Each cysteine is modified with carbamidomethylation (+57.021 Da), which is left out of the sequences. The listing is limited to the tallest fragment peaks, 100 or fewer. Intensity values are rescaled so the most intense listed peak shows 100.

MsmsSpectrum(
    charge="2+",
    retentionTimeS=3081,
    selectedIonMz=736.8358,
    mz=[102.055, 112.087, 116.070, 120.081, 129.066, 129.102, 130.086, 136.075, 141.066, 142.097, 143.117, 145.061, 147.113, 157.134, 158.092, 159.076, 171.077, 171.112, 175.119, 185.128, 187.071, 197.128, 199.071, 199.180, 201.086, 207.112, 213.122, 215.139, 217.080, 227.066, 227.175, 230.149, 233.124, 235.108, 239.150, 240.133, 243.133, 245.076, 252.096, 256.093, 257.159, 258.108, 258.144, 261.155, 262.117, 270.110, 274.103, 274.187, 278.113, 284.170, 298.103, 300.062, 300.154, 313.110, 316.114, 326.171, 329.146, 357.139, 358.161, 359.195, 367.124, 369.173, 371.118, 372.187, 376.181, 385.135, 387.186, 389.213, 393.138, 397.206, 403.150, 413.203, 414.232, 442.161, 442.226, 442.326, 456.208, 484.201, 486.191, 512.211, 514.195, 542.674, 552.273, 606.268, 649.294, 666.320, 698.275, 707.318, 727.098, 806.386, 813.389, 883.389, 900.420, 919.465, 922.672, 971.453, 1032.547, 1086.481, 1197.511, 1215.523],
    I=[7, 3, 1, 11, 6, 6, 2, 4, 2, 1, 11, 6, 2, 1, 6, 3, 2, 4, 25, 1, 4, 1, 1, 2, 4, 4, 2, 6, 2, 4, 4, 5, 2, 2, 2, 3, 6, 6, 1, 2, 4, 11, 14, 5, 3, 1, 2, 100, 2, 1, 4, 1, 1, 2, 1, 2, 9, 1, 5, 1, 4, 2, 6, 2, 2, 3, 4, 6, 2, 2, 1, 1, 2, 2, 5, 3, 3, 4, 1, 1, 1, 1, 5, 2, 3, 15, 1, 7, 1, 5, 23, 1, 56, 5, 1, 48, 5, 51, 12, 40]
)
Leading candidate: SGIEDASFNYDVR (0.99)
Modified residues: none | Monoisotopic mass: 1471.6579 Da | Error: -0.6 ppm | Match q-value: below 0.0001 | From protein: Aminopeptidase (HMPREF9195_01601, A0AA87NSB9) | Residues: 31-43
Fragment annotation: 274.19 = y2, 900.42 = y7, 1086.48 = y9, 971.45 = y8, 1215.52 = y10, 175.12 = y1, 813.39 = y6, 666.32 = y5, 258.14 = b3, 1197.51 = y10-H2O, 120.08 = immonium F, 143.12 = int. GI-CO, 102.06 = immonium E, 389.21 = y3, 158.09 = y1-NH3, 245.08 = int. ED, 145.06 = b2, 243.13 = int. IE, 215.14 = int. IE-CO, 230.15 = a3, 358.16 = int. IED, 552.27 = y4, 171.11 = int. GI, 207.11 = int. SF-CO, 257.16 = y2-NH3, 136.08 = immonium Y, 387.19 = b4, 484.20 = b5-H2O, 227.07 = int. ED-H2O, 298.10 = int. EDA-H2O, 187.07 = int. DA, 159.08 = int. AS, 240.13 = b3-H2O, 649.29 = y5-NH3, 262.12 = int. FN, 112.09 = immonium R-NH3, 274.10 = int. DAS, 256.09 = int. DAS-H2O, 393.14 = int. NYD, 217.08 = int. ED-CO, 141.07 = int. AS-H2O, 369.17 = b4-H2O, 372.19 = y3-NH3, 235.11 = int. SF, 278.11 = int. NY, 300.15 = int. GIE, 316.11 = int. EDA, 883.39 = y7-NH3, 512.21 = int. SFNY
Likely co-fragmented peptide: AGEAIIIVTTEDGGK, charge 2, m/z 737.39; its peaks: 129.07 = b2, 147.11 = y1, 258.11 = b3, 261.16 = y3, 329.15 = b4, 376.18 = y4, 442.23 = b5, 606.27 = y6, 707.32 = y7, 806.39 = y8, 919.47 = y9, 1032.55 = y10

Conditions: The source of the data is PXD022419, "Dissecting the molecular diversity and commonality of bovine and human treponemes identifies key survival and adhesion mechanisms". Sample details: material: cell pellet. The digest was prepared with trypsin. Instrument = Q Exactive.